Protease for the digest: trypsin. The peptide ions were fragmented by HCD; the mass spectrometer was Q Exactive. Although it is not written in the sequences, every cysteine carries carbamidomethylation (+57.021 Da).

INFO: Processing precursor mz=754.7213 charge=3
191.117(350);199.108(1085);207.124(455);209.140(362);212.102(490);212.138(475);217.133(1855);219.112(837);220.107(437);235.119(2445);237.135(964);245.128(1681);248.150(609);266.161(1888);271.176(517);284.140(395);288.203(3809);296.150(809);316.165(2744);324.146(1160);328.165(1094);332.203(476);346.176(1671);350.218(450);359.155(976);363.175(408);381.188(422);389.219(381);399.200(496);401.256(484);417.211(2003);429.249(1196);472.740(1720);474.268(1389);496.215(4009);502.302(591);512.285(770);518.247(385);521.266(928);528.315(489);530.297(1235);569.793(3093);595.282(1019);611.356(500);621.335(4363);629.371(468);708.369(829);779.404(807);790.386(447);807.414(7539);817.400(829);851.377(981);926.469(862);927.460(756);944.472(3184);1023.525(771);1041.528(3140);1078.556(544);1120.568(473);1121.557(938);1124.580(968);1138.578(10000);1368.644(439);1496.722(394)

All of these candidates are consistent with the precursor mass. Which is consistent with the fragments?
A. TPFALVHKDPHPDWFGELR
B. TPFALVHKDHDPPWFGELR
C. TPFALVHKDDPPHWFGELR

C, namely TPFALVHKDDPPHWFGELR. Number of matched b and y ions: 12 for A, 12 for B and 19 for C.

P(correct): 0.99
Interpreted peaks: internal-FA-28 (191.117), b2 (199.108), internal-PH-28 (207.124), internal-VH-28 (209.140), internal-PF-28 (217.133), internal-FA (219.112), internal-PH (235.119), internal-VH (237.135), internal-PF (245.128), internal-HK (266.161), y2-17 (271.176), y2 (288.203), internal-HW-28 (296.150), internal-PFA (316.165), internal-HW (324.146), b3-18 (328.165), b3 (346.176), internal-LVH (350.218), internal-KDD (359.155), internal-HKD (381.188), a4 (389.219), b4-18 (399.200), b4 (417.211), internal-PFAL (429.249), y7^2 (472.740), y4 (474.268), internal-HKDD (496.215), a5 (502.302), b5-18 (512.285), internal-PPHW (518.247), y8^2 (521.266), internal-PFALV (528.315), b5 (530.297), y9^2 (569.793), b6-18 (611.356), y5 (621.335), b6 (629.371), y6-17 (790.386), y6 (807.414), y13^2 (817.400), y7-18 (926.469), y7 (944.472), y8-18 (1023.525), y8 (1041.528), y9-18 (1120.568), y9-17 (1121.557), b10 (1124.580), y9 (1138.578), y11 (1368.644), y12 (1496.722)